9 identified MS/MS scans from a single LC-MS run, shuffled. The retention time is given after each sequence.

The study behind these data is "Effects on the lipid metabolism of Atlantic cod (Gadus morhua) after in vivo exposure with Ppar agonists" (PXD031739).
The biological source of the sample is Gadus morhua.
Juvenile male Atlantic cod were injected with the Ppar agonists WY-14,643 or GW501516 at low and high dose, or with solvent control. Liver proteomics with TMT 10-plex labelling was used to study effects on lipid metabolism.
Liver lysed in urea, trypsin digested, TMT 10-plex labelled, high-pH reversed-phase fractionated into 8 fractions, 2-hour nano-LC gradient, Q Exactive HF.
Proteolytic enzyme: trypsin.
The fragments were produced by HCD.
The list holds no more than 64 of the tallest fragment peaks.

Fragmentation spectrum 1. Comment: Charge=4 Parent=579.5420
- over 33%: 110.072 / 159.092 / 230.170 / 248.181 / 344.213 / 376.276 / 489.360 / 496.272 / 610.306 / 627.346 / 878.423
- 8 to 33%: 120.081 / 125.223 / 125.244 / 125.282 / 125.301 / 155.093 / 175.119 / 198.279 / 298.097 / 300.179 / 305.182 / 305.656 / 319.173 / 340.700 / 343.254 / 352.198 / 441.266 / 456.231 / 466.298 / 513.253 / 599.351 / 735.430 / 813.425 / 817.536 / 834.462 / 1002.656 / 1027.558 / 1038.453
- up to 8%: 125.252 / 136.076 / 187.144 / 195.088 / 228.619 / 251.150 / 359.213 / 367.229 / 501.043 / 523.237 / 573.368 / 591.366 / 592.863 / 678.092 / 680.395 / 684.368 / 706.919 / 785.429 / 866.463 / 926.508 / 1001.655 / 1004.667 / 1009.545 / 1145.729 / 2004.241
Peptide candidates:
#1 (+229.16)-NPWWITIHC(+57.02)PGNPGHGSR (prob. 99%)
Peak labels: 175.119 = y(1); 319.173 = y(3); 456.231 = y(4); 228.619 = y(4)^2+; 513.253 = y(5); 610.306 = y(6); 305.656 = y(6)^2+; 878.423 = y(9); 1038.453 = y(10); 344.213 = b(1); 441.266 = b(2); 627.346 = b(3); 813.425 = b(4); 926.508 = b(5); 1027.558 = b(6); 1009.545 = b(6)-H2O; 599.351 = a(3); 785.429 = a(4); 195.088 = int GH; 251.150 = int IH; 298.097 = int HC(+57.02); 352.198 = int TIH; 110.072 = H immonium; 159.092 = W immonium; 230.170 = cleaved tag
RT (min): 51.9

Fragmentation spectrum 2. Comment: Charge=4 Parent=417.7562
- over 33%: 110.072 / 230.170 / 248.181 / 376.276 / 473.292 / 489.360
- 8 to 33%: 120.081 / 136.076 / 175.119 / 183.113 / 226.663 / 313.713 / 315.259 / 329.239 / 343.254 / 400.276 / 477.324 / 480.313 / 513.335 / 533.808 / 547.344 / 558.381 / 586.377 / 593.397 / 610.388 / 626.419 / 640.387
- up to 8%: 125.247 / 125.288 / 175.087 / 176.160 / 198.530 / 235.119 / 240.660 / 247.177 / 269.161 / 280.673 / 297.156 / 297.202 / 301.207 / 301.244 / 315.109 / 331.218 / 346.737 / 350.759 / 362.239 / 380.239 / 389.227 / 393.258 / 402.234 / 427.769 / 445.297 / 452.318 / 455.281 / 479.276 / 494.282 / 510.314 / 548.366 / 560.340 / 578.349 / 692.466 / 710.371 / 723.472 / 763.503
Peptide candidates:
#1 (+229.16)-IHLVAQHYTK(+229.16) (prob. 99%)
Peak labels: 376.276 = y(1); 477.324 = y(2); 640.387 = y(3); 389.227 = y(4)^2+; 343.254 = b(1); 480.313 = b(2); 240.660 = b(2)^2+; 593.397 = b(3); 297.202 = b(3)^2+; 692.466 = b(4); 346.737 = b(4)^2+; 763.503 = b(5); 315.259 = a(1); 452.318 = a(2); 110.072 = H immonium; 136.076 = Y immonium; 230.170 = cleaved tag
RT (min): 33.8

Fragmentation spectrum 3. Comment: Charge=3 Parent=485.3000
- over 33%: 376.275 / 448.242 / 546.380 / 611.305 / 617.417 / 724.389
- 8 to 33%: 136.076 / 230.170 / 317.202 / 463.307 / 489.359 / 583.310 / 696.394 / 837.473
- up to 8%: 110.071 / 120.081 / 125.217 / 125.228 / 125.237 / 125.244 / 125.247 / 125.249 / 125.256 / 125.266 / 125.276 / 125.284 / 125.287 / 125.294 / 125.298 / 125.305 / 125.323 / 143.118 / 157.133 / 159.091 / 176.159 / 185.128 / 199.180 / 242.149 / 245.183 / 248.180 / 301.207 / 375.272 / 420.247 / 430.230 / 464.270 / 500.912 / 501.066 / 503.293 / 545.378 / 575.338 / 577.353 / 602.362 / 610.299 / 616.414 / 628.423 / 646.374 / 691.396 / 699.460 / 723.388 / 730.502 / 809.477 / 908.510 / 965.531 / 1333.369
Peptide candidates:
#1 (+229.16)-SMYLIAGLK(+229.16) (prob. 99%)
Peak labels: 376.275 = y(1); 489.359 = y(2); 245.183 = y(2)^2+; 546.380 = y(3); 617.417 = y(4); 730.502 = y(5); 317.202 = b(1); 448.242 = b(2); 611.305 = b(3); 724.389 = b(4); 837.473 = b(5); 908.510 = b(6); 965.531 = b(7); 430.230 = b(2)-H2O; 420.247 = a(2); 583.310 = a(3); 696.394 = a(4); 809.477 = a(5); 157.133 = int IA-CO; 185.128 = int IA; 242.149 = int IAG; 136.076 = Y immonium; 230.170 = cleaved tag
RT (min): 73.5

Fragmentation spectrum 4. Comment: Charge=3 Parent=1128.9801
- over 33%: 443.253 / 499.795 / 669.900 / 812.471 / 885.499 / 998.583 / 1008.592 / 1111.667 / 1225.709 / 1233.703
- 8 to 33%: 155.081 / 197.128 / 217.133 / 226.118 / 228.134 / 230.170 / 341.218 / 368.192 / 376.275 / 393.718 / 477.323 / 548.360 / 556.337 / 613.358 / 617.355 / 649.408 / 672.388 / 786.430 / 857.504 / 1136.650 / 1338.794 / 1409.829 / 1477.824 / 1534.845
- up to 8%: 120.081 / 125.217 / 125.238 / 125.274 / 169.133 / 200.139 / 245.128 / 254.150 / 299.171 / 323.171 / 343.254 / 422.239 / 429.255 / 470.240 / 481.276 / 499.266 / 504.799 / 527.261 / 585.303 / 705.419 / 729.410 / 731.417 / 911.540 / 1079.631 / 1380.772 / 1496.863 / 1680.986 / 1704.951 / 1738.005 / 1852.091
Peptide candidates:
#1 (+229.16)-LSGGQGGVIINIASLAGLGPFPGAPVYTATK(+229.16) (prob. 99%)
Peak labels: 376.275 = y(1); 477.323 = y(2); 548.360 = y(3); 649.408 = y(4); 812.471 = y(5); 911.540 = y(6); 1008.592 = y(7); 504.799 = y(7)^2+; 1079.631 = y(8); 1136.650 = y(9); 1233.703 = y(10); 617.355 = y(10)^2+; 1380.772 = y(11); 1477.824 = y(12); 1534.845 = y(13); 1704.951 = y(15); 343.254 = b(1); 672.388 = b(5); 729.410 = b(6); 786.430 = b(7); 885.499 = b(8); 998.583 = b(9); 1111.667 = b(10); 1225.709 = b(11); 1338.794 = b(12); 1409.829 = b(13); 1496.863 = b(14); 1680.986 = b(16); 1738.005 = b(17); 857.504 = a(8); 155.081 = int GP; 169.133 = int PV-CO; 197.128 = int PV; 200.139 = int IN-CO; 217.133 = int PF-CO; 226.118 = int PGA; 228.134 = int IN; 245.128 = int PF; 299.171 = int NIA; 323.171 = int PGAP; 341.218 = int IIN; 422.239 = int PGAPV; 470.240 = int PFPGA; 585.303 = int PGAPVY; 120.081 = F immonium; 230.170 = cleaved tag
RT (min): 90.3

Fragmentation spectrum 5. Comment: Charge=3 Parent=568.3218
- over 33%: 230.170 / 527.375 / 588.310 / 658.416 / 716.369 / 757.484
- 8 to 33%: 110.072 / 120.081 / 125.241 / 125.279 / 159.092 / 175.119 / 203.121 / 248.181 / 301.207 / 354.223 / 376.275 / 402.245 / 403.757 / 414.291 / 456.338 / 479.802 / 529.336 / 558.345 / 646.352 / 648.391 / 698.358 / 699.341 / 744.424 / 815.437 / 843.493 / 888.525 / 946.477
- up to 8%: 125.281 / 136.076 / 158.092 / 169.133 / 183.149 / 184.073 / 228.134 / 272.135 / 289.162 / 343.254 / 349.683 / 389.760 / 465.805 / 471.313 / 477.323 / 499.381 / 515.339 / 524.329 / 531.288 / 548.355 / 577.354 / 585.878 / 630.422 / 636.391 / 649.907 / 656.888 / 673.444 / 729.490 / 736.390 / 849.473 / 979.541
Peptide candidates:
#1 (+229.16)-ALLMVMVQGELNR (prob. 99%)
Peak labels: 175.119 = y(1); 289.162 = y(2); 402.245 = y(3); 531.288 = y(4); 588.310 = y(5); 716.369 = y(6); 815.437 = y(7); 946.477 = y(8); 301.207 = b(1); 414.291 = b(2); 527.375 = b(3); 658.416 = b(4); 757.484 = b(5); 888.525 = b(6); 158.092 = y(1)-NH3; 272.135 = y(2)-NH3; 698.358 = y(6)-H2O; 699.341 = y(6)-NH3; 349.683 = y(6)-H2O^2+; 499.381 = a(3); 630.422 = a(4); 729.490 = a(5); 228.134 = int VQ; 230.170 = cleaved tag
RT (min): 82.9

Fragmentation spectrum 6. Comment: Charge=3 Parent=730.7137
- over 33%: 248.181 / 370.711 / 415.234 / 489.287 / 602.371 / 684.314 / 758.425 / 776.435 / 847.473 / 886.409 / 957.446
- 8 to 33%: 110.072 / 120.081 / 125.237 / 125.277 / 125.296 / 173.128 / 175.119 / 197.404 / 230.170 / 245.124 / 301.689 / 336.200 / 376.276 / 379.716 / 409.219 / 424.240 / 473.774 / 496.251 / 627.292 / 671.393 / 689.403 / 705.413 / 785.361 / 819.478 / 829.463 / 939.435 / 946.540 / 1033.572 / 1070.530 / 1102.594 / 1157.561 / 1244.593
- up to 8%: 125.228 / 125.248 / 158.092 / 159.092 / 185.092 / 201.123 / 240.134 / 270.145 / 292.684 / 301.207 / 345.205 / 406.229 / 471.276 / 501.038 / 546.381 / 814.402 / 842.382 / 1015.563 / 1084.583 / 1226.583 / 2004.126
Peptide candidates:
#1 (+229.16)-ASTLSSAVSSLATTGMSFSR (prob. 99%)
Peak labels: 175.119 = y(1); 409.219 = y(3); 496.251 = y(4); 627.292 = y(5); 684.314 = y(6); 785.361 = y(7); 886.409 = y(8); 957.446 = y(9); 1070.530 = y(10); 1157.561 = y(11); 1244.593 = y(12); 301.207 = b(1); 489.287 = b(3); 602.371 = b(4); 689.403 = b(5); 776.435 = b(6); 847.473 = b(7); 946.540 = b(8); 1033.572 = b(9); 158.092 = y(1)-NH3; 245.124 = y(2)-NH3; 939.435 = y(9)-H2O; 1226.583 = y(12)-H2O; 471.276 = b(3)-H2O; 671.393 = b(5)-H2O; 758.425 = b(6)-H2O; 829.463 = b(7)-H2O; 1015.563 = b(9)-H2O; 1102.594 = b(10)-H2O; 819.478 = a(7); 173.128 = int LS-CO; 201.123 = int LS; 120.081 = F immonium; 230.170 = cleaved tag
RT (min): 80.0

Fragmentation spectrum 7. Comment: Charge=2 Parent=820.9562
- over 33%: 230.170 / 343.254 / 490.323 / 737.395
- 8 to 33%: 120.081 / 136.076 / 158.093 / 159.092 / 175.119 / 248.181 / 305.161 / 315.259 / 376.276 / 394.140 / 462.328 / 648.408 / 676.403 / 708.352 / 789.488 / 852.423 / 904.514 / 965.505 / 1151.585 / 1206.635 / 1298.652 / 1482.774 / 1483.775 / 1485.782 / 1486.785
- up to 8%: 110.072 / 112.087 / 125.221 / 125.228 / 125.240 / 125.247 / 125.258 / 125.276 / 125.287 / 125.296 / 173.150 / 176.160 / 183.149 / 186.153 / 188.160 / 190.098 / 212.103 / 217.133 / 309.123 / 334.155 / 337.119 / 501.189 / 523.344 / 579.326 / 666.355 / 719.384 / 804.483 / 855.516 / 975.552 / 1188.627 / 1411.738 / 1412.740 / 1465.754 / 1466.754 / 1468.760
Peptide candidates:
#1 (+229.16)-LFWLDASSGLFR (prob. 99%)
Peak labels: 175.119 = y(1); 579.326 = y(5); 666.355 = y(6); 737.395 = y(7); 852.423 = y(8); 965.505 = y(9); 1151.585 = y(10); 1298.652 = y(11); 343.254 = b(1); 490.323 = b(2); 676.403 = b(3); 789.488 = b(4); 904.514 = b(5); 975.552 = b(6); 1206.635 = b(9); 158.093 = y(1)-NH3; 305.161 = y(2)-NH3; 719.384 = y(7)-H2O; 1188.627 = b(9)-H2O; 315.259 = a(1); 462.328 = a(2); 648.408 = a(3); 334.155 = int FW; 112.087 = R-NH3 immonium; 120.081 = F immonium; 159.092 = W immonium; 230.170 = cleaved tag
RT (min): 88.3

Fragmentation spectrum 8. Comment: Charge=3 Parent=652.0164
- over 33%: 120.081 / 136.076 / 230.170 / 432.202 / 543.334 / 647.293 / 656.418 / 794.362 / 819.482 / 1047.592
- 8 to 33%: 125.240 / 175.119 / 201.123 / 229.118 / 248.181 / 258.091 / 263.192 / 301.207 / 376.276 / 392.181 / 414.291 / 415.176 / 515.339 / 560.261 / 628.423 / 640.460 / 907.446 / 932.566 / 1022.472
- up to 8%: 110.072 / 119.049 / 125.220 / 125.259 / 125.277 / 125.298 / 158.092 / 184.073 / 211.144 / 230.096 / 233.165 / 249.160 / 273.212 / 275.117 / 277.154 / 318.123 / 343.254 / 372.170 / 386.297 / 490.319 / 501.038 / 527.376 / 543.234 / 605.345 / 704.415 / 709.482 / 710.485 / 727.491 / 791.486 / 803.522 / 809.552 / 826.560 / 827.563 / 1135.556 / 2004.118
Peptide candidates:
#1 (+229.16)-ALEIYLDLFSQPC(+57.02)R (prob. 99%)
Peak labels: 175.119 = y(1); 432.202 = y(3); 560.261 = y(4); 647.293 = y(5); 794.362 = y(6); 907.446 = y(7); 1022.472 = y(8); 1135.556 = y(9); 301.207 = b(1); 414.291 = b(2); 543.334 = b(3); 656.418 = b(4); 819.482 = b(5); 932.566 = b(6); 1047.592 = b(7); 158.092 = y(1)-NH3; 318.123 = y(2)-NH3; 415.176 = y(3)-NH3; 543.234 = y(4)-NH3; 273.212 = a(1); 386.297 = a(2); 515.339 = a(3); 628.423 = a(4); 791.486 = a(5); 201.123 = int LD-CO; 229.118 = int LD; 230.096 = int PC(+57.02)-CO; 249.160 = int IY-CO; 258.091 = int PC(+57.02); 277.154 = int IY; 392.181 = int YLD; 120.081 = F immonium; 136.076 = Y immonium; 230.170 = cleaved tag
Apparently also in the isolation window: (+229.16)-AILLSVPLLVVDNK(+229.16) (3+), giving 376.276 = y(1); 490.319 = y(2); 527.376 = b(3); 605.345 = y(3); 640.460 = b(4); 704.415 = y(4); 727.491 = b(5); 826.560 = b(6)
RT (min): 88.3

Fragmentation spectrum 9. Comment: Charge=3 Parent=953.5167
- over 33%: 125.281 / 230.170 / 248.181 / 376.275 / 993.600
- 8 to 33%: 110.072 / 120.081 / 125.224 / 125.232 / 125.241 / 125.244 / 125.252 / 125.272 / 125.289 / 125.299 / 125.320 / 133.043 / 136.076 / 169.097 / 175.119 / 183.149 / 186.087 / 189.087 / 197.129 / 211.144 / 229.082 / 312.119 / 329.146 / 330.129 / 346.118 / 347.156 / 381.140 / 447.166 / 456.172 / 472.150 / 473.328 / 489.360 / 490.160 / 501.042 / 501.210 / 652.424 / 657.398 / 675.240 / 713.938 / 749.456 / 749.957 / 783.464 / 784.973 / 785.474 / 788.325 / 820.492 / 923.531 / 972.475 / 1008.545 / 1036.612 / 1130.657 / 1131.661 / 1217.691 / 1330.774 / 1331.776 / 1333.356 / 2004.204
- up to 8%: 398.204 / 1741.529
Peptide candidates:
#1 (+42.01)-ADTC(+57.02)GQILLGSGLTVLSHPLMYIK(+229.16) (prob. 99%)
Peak labels: 376.275 = y(1); 489.360 = y(2); 652.424 = y(3); 783.464 = y(4); 993.600 = y(6); 1130.657 = y(7); 1217.691 = y(8); 1330.774 = y(9); 229.082 = b(2); 330.129 = b(3); 490.160 = b(4); 675.240 = b(6); 788.325 = b(7); 312.119 = b(3)-H2O; 472.150 = b(4)-H2O; 346.118 = int C(+57.02)GQ; 447.166 = int TC(+57.02)GQ; 110.072 = H immonium; 133.043 = C(cam) immonium; 136.076 = Y immonium; 230.170 = cleaved tag; 1131.661 = y(7) iso1; 1331.776 = y(9) iso1
RT (min): 91.4